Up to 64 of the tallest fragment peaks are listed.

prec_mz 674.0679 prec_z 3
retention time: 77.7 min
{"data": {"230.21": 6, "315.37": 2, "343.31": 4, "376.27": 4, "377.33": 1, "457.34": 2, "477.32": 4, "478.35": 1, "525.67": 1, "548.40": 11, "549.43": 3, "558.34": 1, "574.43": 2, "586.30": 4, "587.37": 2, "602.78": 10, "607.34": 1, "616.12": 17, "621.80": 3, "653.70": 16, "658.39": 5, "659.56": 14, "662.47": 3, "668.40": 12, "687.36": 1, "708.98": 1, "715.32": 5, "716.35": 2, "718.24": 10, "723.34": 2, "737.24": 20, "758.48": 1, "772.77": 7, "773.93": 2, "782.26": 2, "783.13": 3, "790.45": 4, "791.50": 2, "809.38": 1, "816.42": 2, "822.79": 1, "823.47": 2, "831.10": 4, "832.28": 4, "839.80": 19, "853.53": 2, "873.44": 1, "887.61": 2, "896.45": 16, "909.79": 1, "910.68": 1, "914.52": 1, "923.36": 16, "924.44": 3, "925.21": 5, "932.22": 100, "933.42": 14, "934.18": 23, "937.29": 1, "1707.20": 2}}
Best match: (+229.16)-LNEETGK(+229.16)LEATK(+229.16) - 99%
Modified residues: a TMT 6/10/11-plex tag on the N-terminus, a TMT 6/10/11-plex tag on K7 and a TMT 6/10/11-plex tag on K12 | Calculated mass: 2019.1821 Da | Error: -0.1 ppm | Intensity explained: 39% | Bond coverage: 10 of 11 | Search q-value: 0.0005 | From protein: UDP-N-acetylglucosamine--dolichyl-phosphate N-acetylglucosaminephosphotransferase (PAPYR_813, A0ABQ8UUJ2) | Residues whose order the peaks leave open: L8-E9
Ions assigned: {"b1": 343.31, "y1": 376.27, "y1 iso1": 377.33, "b2": 457.34, "y2": 477.32, "y2 iso1": 478.35, "y3": 548.40, "y3 iso1": 549.43, "b3": 586.30, "b3 iso1": 587.37, "y7^2+": 602.78, "b7^2+": 616.12, "y8^2+": 653.70, "parent-H2O^3+": 668.40, "b4": 715.32, "b4 iso1": 716.35, "y9^2+": 718.24, "b9^2+": 737.24, "b10^2+": 772.77, "y5": 790.45, "y5 iso1": 791.50, "b5": 816.42, "y11^2+": 839.80, "b6": 873.44}

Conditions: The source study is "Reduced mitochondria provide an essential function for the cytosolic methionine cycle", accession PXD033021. Derived from Paratrimastix pyriformis. Digested with trypsin. Run on Orbitrap Fusion, fragmented with CID. The fragment scans are low resolution (about ±0.5 m/z).